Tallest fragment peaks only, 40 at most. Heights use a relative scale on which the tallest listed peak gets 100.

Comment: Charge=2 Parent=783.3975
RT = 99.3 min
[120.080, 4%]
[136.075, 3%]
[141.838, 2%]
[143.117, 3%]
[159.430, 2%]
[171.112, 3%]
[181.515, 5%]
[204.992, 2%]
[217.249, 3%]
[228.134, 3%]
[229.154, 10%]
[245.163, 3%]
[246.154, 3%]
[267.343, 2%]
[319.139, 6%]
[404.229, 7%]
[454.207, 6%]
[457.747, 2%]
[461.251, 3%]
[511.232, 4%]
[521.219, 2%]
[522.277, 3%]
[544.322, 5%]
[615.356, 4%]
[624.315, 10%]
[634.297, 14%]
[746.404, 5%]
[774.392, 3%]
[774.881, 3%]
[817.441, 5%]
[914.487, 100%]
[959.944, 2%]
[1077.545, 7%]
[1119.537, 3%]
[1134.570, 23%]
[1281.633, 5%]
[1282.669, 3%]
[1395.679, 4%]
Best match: GIGGFGYPAMAAINAR, 0.99
Mods: none
Bond coverage: 11 of 15
Neutral mass: 1564.780 Da
Peptide ends: one end was not made by the enzyme
Residues the ladder does not order: G1-I2, A12-N14, A15-R16
Peak annotations: 120.080 immonium F | 136.075 immonium Y | 143.117 a(2) | 171.112 b(2) | 228.134 b(3) | 246.154 y(2) | 319.139 GGFG internal | 457.747 y(9)++ | 544.322 y(5) | 615.356 y(6) | 634.297 b(7)-H2O | 746.404 y(7) | 774.392 precursor-H2O++ | 774.881 precursor-NH3++ | 817.441 y(8) | 914.487 y(9) | 1077.545 y(10) | 1134.570 y(11) | 1281.633 y(12) | 1395.679 y(14)

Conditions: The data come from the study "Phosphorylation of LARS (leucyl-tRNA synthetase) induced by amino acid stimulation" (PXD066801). Sampled organism(s): Homo sapiens. The study asks which post-translational modifications leucyl-tRNA synthetase (LARS) acquires when cells are stimulated with amino acids, linked to its lysosomal, mTORC1-activating role. FLAG-tagged LARS expressed in HEK293T cells was affinity-purified after 24 h amino acid starvation or after 1 h amino acid restimulation, and the LARS gel band was analysed for phosphorylation. Recorded for this sample: strain: HEK293T; material: cells; genotype: overexpression of FLAG-tagged LARS; extract: anti-FLAG affinity purification, in-gel digest of LARS band. Enzyme used for proteolysis: trypsin. Instrument of acquisition: Orbitrap Eclipse.